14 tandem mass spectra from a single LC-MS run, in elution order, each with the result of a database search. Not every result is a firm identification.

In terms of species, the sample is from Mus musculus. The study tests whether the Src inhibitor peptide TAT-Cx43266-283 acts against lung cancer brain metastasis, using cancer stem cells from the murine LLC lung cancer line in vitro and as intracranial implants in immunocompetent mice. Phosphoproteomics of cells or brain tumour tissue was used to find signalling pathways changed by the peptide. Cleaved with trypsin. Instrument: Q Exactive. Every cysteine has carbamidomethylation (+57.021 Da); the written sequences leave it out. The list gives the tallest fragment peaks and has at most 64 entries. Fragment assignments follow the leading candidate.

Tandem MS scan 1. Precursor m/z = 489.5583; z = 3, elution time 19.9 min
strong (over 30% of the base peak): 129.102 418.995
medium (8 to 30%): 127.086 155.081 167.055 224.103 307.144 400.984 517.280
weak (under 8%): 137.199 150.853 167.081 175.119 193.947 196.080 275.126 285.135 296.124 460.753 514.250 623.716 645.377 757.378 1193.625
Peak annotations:
y(2): 307.144
y(4): 517.280
y(5): 645.377
b(2): 155.081
y(1)-H2O: 129.102
b(3)-H3PO4: 224.103
a(2): 127.086
Sequence: GPS[+79.9663]PEHHKPLCK
Confidence in the match: 0.90
Explained intensity: 42%

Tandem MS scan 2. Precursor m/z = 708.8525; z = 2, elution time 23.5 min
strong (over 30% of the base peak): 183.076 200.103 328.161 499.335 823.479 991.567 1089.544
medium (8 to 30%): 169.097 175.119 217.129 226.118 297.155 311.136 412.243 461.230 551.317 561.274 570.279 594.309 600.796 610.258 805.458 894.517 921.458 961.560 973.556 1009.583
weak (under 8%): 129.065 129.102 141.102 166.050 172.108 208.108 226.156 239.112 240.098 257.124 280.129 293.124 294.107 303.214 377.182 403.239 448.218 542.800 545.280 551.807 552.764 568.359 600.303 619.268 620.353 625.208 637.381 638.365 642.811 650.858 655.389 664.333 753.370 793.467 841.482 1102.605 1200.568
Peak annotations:
y(1): 175.119
y(2): 303.214
y(4): 499.335
y(6): 753.370
y(6)++: 377.182
y(8): 921.458
y(8)++: 461.230
y(10): 1089.544
y(10)++: 545.280
b(2): 200.103
b(3): 328.161
b(7): 664.333
y(5)-H3PO4: 568.359
y(6)-H3PO4: 655.389
y(8)-H3PO4: 823.479
y(8)-H3PO4++: 412.243
y(9)-H3PO4: 894.517
y(10)-H3PO4: 991.567
y(11)-NH3: 1200.568
y(11)-H2O++: 600.303
y(11)-NH3++: 600.796
b(2)-NH3: 183.076
b(3)-NH3: 311.136
a(2): 172.108
internal PA-CO: 141.102
internal PA: 169.097
internal QP: 226.118
internal QQ: 257.124
internal QPA: 297.155
Sequence: AQQPAPASS[+79.9663]PVKR
Confidence in the match: 0.95
Close rivals: AQQPAPAS[+79.9663]SPVKR (prob. 0.05)
The site of the modification is ambiguous.
Explained intensity: 70%

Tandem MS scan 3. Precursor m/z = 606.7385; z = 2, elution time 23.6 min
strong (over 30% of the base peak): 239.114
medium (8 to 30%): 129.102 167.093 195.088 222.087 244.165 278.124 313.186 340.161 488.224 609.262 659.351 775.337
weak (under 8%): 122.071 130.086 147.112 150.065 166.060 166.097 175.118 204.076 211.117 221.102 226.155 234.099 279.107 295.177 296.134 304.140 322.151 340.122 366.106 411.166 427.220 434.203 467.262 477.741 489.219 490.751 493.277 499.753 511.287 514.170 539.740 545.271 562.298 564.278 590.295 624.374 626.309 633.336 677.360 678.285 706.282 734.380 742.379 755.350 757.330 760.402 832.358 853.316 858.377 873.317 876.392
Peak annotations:
y(1): 147.112
y(2): 244.165
y(3): 411.166
y(5): 609.262
y(7): 873.317
b(2): 239.114
b(3): 340.161
y(1)-H2O: 129.102
y(1)-NH3: 130.086
y(2)-H2O: 226.155
y(3)-H3PO4: 313.186
y(5)-H3PO4: 511.287
y(5)-H2O++: 296.134
y(6)-H3PO4: 678.285
y(7)-H3PO4: 775.337
y(8)-H3PO4: 876.392
b(2)-H2O: 221.102
b(3)-H2O: 322.151
a(2): 211.117
internal TPS[+79.9663]: 366.106
Sequence: THTPS[+79.9663]PTS[+79.9663]PK
Confidence in the match: 0.98
Explained intensity: 58%

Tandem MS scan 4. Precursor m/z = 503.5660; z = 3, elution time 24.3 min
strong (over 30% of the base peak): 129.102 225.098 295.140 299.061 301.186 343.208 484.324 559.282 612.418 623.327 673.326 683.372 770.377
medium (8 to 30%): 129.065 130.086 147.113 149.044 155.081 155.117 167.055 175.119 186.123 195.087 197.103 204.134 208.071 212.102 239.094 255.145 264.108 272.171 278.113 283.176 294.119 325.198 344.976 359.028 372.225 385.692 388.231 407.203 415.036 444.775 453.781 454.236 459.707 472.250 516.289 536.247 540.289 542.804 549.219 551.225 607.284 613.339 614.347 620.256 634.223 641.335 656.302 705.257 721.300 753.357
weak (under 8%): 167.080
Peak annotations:
y(1): 175.119
y(2): 272.171
y(3): 343.208
y(4): 472.250
y(5): 559.282
y(6): 673.326
y(7): 770.377
y(7)++: 385.692
y(2)-NH3: 255.145
y(4)-H2O: 454.236
y(6)-NH3: 656.302
y(7)-NH3: 753.357
b(3)-H3PO4: 325.198
b(5)-H2O: 549.219
b(6)-H3PO4: 540.289
b(6)-H2O: 620.256
b(7)-H3PO4: 641.335
b(7)-H2O: 721.300
Sequence: RVS[+79.9663]GSATPNSEAPR
Confidence in the match: 0.90
Close rivals: RVSGS[+79.9663]ATPNSEAPR (prob. 0.05)
The site of the modification is ambiguous.
Explained intensity: 26%

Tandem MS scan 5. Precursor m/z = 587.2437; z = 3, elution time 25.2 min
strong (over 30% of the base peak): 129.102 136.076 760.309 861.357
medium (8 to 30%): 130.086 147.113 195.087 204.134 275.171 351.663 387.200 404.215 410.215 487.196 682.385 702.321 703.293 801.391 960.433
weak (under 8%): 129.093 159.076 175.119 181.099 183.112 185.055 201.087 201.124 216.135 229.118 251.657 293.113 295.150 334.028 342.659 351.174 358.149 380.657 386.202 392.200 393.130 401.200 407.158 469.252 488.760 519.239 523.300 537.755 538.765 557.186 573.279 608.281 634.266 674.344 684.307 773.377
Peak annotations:
y(1): 147.113
y(2): 204.134
y(3): 275.171
y(4): 404.215
y(5): 519.239
y(6): 634.266
b(2): 216.135
b(4): 410.215
b(5): 573.279
b(6): 702.321
b(6)++: 351.663
b(7): 801.391
b(7)++: 401.200
y(1)-H2O: 129.102
y(1)-NH3: 130.086
y(4)-H2O: 386.202
y(7)-H3PO4: 703.293
y(8)-H3PO4: 760.309
y(8)-H3PO4++: 380.657
y(9)-H3PO4: 861.357
y(10)-H3PO4: 960.433
b(4)-H2O: 392.200
b(6)-H2O: 684.307
b(6)-H2O++: 342.659
internal TG: 159.076
internal VT-H2O: 183.112
internal GH: 195.087
internal EA: 201.087
internal VT: 201.124
internal EV: 229.118
internal YE: 293.113
internal GHY: 358.149
internal GHYE: 487.196
immonium Y: 136.076
Sequence: SKGHYEVTGS[+79.9663]DDEAGK
Confidence in the match: 0.99
Explained intensity: 84%

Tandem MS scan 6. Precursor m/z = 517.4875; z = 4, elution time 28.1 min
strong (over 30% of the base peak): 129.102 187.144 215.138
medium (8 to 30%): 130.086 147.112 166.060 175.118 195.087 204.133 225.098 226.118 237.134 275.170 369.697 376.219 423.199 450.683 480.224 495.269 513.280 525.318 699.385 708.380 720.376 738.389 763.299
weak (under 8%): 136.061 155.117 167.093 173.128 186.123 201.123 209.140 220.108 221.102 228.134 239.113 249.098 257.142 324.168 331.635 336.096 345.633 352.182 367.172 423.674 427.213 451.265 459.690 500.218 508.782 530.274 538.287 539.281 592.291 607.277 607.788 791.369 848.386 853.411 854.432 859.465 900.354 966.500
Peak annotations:
y(1): 147.112
y(2): 204.133
y(3): 275.170
y(4): 376.219
y(5): 513.280
y(5)++: 257.142
y(7): 738.389
y(7)++: 369.697
y(8): 853.411
y(8)++: 427.213
y(9): 966.500
b(2): 215.138
b(4): 451.265
y(1)-H2O: 129.102
y(1)-NH3: 130.086
y(2)-H2O: 186.123
y(5)-H2O: 495.269
y(7)-H2O: 720.376
a(2): 187.144
internal GH-CO: 167.093
internal GH: 195.087
internal VH-CO: 209.140
internal HT-H2O: 221.102
internal HS: 225.098
internal PQ: 226.118
internal VH: 237.134
internal HT: 239.113
internal VHS: 324.168
internal QHT: 367.172
internal DGHI: 423.199
Sequence: TLVHSSS[+79.9663]DGHIDPQHTAGK
Confidence in the match: 0.40
Close rivals: TLVHSS[+79.9663]SDGHIDPQHTAGK (prob. 0.35); TLVHS[+79.9663]SSDGHIDPQHTAGK (prob. 0.25)
The site of the modification is ambiguous.

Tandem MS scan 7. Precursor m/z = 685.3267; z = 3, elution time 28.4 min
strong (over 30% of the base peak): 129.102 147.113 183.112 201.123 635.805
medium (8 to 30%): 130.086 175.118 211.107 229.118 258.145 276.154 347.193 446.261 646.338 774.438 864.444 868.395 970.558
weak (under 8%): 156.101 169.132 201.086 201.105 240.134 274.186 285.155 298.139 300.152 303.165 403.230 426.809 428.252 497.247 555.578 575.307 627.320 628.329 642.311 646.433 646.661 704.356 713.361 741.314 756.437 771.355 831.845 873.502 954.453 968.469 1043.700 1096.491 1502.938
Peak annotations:
y(1): 147.113
y(2): 276.154
y(3): 347.193
y(4): 446.261
y(5): 575.307
y(6): 646.338
y(7): 774.438
y(8): 873.502
y(9): 970.558
b(2): 229.118
y(1)-H2O: 129.102
y(1)-NH3: 130.086
y(2)-H2O: 258.145
y(4)-H2O: 428.252
y(6)-H2O: 628.329
y(7)-H2O: 756.437
y(13)-H3PO4++: 713.361
y(16)-H3PO4++: 864.444
b(2)-H2O: 211.107
b(3)-H2O: 298.139
b(6)-H2O: 642.311
b(7)-H2O: 771.355
a(2): 201.123
internal AE: 201.086
internal SSK-H2O: 285.155
internal SSK: 303.165
Sequence: EVSSKEEQS[+79.9663]PVKAEVAEK
Confidence in the match: 0.95
Explained intensity: 73%

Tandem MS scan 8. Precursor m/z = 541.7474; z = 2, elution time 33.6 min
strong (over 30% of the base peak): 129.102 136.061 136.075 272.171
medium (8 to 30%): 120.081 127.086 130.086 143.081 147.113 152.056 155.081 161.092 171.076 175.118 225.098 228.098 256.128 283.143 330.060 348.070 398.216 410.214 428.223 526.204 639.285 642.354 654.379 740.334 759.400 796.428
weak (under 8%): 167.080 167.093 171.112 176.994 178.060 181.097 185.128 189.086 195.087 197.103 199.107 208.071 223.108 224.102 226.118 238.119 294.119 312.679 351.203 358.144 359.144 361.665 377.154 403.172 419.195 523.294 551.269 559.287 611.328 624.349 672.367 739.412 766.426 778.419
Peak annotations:
y(1): 175.118
y(2): 272.171
y(4): 526.204
y(5): 639.285
y(6): 740.334
y(7)++: 419.195
b(2): 189.086
y(4)-H3PO4: 428.223
y(6)-H3PO4: 642.354
y(6)-H2O++: 361.665
y(7)-H3PO4: 739.412
y(8)-H3PO4: 796.428
b(2)-H2O: 171.076
b(3)-H2O: 228.098
a(2): 161.092
internal TGP-H2O: 238.119
internal TGP: 256.128
Sequence: STGPTLSS[+79.9663]PR
Confidence in the match: 0.90
Close rivals: STGPTLS[+79.9663]SPR (prob. 0.10)
The site of the modification is ambiguous.
Explained intensity: 31%

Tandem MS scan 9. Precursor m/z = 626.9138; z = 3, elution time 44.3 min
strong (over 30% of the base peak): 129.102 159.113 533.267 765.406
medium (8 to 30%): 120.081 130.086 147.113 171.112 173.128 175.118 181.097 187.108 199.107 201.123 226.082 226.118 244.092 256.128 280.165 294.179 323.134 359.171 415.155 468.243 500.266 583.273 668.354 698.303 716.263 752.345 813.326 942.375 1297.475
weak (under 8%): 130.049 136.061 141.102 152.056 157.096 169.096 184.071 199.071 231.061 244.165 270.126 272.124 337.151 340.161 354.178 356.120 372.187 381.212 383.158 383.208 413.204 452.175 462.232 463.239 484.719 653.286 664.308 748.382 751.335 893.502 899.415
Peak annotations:
y(1): 147.113
y(2): 294.179
y(3): 381.212
y(4): 468.243
y(5): 583.273
y(6): 698.303
y(7): 813.326
y(8): 942.375
b(2): 187.108
y(1)-H2O: 129.102
y(1)-NH3: 130.086
y(12)-H3PO4: 1297.475
b(2)-H2O: 169.096
a(2): 159.113
internal PTVD: 413.204
immonium F: 120.081
Sequence: SVPTVDS[+79.9663]GNEDDDSSFK
Confidence in the match: 0.80
Close rivals: SVPT[+79.9663]VDSGNEDDDSSFK (prob. 0.15)
The site of the modification is ambiguous.

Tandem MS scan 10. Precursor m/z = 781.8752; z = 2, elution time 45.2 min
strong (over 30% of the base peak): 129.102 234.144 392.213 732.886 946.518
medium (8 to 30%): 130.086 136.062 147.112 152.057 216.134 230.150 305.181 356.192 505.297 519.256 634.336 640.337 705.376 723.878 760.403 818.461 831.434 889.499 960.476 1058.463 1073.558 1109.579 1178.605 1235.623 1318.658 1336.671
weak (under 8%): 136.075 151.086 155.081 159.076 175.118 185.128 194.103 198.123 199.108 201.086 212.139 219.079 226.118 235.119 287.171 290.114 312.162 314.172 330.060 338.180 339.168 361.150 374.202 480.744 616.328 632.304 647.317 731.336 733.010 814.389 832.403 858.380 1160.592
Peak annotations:
y(1): 147.112
y(2): 234.144
y(3): 305.181
y(4): 392.213
y(5): 505.297
y(6): 634.336
y(7): 705.376
y(8): 818.461
y(9): 889.499
y(10): 946.518
y(11): 1109.579
b(2): 230.150
b(3): 287.171
b(8): 858.380
b(10): 1058.463
y(1)-H2O: 129.102
y(1)-NH3: 130.086
y(2)-H2O: 216.134
y(4)-H2O: 374.202
y(6)-H2O: 616.328
y(12)-H3PO4: 1178.605
y(13)-H3PO4: 1235.623
y(14)-H3PO4: 1336.671
b(2)-H2O: 212.139
b(4)-H3PO4: 356.192
b(5)-H3PO4: 519.256
b(7)-H3PO4: 647.317
b(8)-H3PO4: 760.403
b(9)-H3PO4: 831.434
b(10)-H3PO4: 960.476
b(10)-H3PO4++: 480.744
b(11)-H3PO4: 1073.558
b(12)-H3PO4: 1160.592
b(14)-H3PO4: 1318.658
precursor-H3PO4++: 732.886
internal TG: 159.076
internal AL: 185.128
internal AE: 201.086
internal LAE: 314.172
immonium Y: 136.075
Sequence: KTGS[+79.9663]YGALAEISASK
Confidence in the match: 0.99
Explained intensity: 82%

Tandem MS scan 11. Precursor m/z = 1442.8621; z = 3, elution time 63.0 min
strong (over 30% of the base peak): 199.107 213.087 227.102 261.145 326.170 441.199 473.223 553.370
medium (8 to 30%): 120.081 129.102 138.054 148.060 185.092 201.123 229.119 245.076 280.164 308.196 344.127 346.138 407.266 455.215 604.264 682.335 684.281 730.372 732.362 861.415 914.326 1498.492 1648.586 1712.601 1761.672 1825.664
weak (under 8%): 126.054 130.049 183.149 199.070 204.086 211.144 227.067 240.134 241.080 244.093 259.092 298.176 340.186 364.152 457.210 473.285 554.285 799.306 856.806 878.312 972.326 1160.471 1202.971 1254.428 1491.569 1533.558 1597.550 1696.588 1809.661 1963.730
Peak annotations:
y(1): 148.060
y(2): 261.145
y(4): 473.223
y(5): 604.264
y(6): 732.362
y(7): 861.415
b(3): 364.152
b(7): 878.312
b(11): 1254.428
b(13): 1498.492
b(14): 1597.550
b(15): 1712.601
b(15)++: 856.806
b(16): 1825.664
y(1)-H2O: 130.049
y(4)-H2O: 455.215
y(10)-H3PO4: 1160.471
y(18)-H3PO4: 1963.730
b(3)-H2O: 346.138
b(14)-CH4SO: 1533.558
b(15)-CH4SO: 1648.586
b(16)-CH4SO: 1761.672
internal DGA: 244.093
internal DLP: 326.170
internal LPE: 340.186
internal MPD: 344.127
internal PEVD: 441.199
internal MPDL: 457.210
immonium F: 120.081
Sequence: FSEMMDHM[+15.9949]GGDEDVDLPEVDGADDDSQDS[+79.9663]DDEKMPDLE
Confidence in the match: 0.80
Close rivals: FSEMMDHM[+15.9949]GGDEDVDLPEVDGADDDS[+79.9663]QDSDDEKMPDLE (prob. 0.10)
The site of the modification is ambiguous.

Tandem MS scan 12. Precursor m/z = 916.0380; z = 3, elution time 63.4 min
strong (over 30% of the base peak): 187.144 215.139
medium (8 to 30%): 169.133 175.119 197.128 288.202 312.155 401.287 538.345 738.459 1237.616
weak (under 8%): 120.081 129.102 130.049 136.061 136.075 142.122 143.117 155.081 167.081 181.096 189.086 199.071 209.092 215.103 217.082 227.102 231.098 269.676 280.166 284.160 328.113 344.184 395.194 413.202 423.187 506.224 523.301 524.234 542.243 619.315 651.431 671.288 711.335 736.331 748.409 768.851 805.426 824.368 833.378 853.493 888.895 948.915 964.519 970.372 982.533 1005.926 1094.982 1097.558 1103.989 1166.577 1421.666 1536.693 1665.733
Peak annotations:
y(1): 175.119
y(2): 288.202
y(3): 401.287
y(4): 538.345
y(4)++: 269.676
y(5): 651.431
y(6): 738.459
y(7): 853.493
y(8): 982.533
y(9): 1097.558
b(2): 215.139
b(3): 344.184
y(8)-H2O: 964.519
y(10)-H3PO4: 1166.577
y(11)-H3PO4: 1237.616
y(11)-H3PO4++: 619.315
b(2)-H2O: 197.128
a(2): 187.144
internal DT-CO: 189.086
internal DT-H2O: 199.071
internal EP-H2O: 209.092
internal VD: 215.103
internal DT: 217.082
internal EP: 227.102
internal TE: 231.098
internal PVD: 312.155
internal PVDT: 413.202
internal PVDTE: 542.243
internal PVDTEE: 671.288
Sequence: TLEPVDTEEDS[+79.9663]DAS[+79.9663]DEDSLHLLR
Confidence in the match: 0.65
Close rivals: TLEPVDT[+79.9663]EEDSDAS[+79.9663]DEDSLHLLR (prob. 0.30)
The site of the modification is ambiguous.

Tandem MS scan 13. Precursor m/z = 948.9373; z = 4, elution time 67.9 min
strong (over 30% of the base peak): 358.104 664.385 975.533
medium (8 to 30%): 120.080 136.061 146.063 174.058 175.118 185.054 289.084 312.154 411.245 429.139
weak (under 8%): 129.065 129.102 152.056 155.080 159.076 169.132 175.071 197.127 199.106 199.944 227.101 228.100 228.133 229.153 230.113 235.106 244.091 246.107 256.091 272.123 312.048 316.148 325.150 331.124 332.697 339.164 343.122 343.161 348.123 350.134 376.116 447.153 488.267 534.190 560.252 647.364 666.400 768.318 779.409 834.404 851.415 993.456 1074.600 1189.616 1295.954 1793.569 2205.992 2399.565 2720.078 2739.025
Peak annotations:
y(1): 175.118
y(3): 411.245
y(6): 664.385
y(6)++: 332.697
y(7): 779.409
y(9): 975.533
y(9)++: 488.267
y(10): 1074.600
y(11): 1189.616
b(1): 174.058
b(2): 289.084
b(3): 376.116
b(4): 447.153
b(5): 534.190
y(6)-NH3: 647.364
b(3)-H2O: 358.104
b(4)-H2O: 429.139
a(1): 146.063
a(3): 348.123
internal PG: 155.080
internal SA: 159.076
internal VP-CO: 169.132
internal VP: 197.127
internal IN: 228.133
internal QD: 244.091
internal SAS: 246.107
internal DVP: 312.154
internal LSD: 316.148
internal SQD: 331.124
internal DIN: 343.161
internal SDF: 350.134
immonium F: 120.080
Sequence: [+42.0106]-MDSASQDINLNS[+79.9663]PNKGVLSDFM[+15.9949]TDVPVDPGVVHR
Confidence in the match: 0.65
Close rivals: [+42.0106]-MDSASQDINLNSPNKGVLS[+79.9663]DFM[+15.9949]TDVPVDPGVVHR (prob. 0.20)
The site of the modification is ambiguous.

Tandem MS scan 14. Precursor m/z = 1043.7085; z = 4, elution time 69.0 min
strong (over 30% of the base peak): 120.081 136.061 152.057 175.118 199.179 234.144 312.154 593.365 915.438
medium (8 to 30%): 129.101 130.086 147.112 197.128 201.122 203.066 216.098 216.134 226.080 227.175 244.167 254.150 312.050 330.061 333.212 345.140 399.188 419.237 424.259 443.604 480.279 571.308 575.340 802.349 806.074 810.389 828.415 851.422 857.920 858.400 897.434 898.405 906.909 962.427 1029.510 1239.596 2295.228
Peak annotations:
y(1): 147.112
y(2): 234.144
y(3): 333.212
y(4): 480.279
y(5): 593.365
b(2): 227.175
b(5): 571.308
b(8): 828.415
b(9): 915.438
y(1)-H2O: 129.101
y(1)-NH3: 130.086
y(2)-H2O: 216.134
y(15)-H3PO4++: 906.909
b(4)-H2O: 424.259
b(8)-H2O: 810.389
b(9)-H2O: 897.434
b(9)-NH3: 898.405
a(2): 199.179
internal PV: 197.128
internal LS: 201.122
internal DS: 203.066
internal SQ: 216.098
internal PVD: 312.154
internal SQE: 345.140
internal DSPV: 399.188
immonium F: 120.081
Sequence: LLSQEAADSPVDSGQGSFETLEPLS[+79.9663]ERDS[+79.9663]DEEIFVSK
Confidence in the match: 0.35
Close rivals: LLSQEAADSPVDS[+79.9663]GQGSFETLEPLSERDS[+79.9663]DEEIFVSK (prob. 0.10); LLSQEAADSPVDSGQGS[+79.9663]FETLEPLSERDS[+79.9663]DEEIFVSK (prob. 0.10); LLSQEAADSPVDS[+79.9663]GQGSFETLEPLS[+79.9663]ERDSDEEIFVSK (prob. 0.05)
The site of the modification is ambiguous.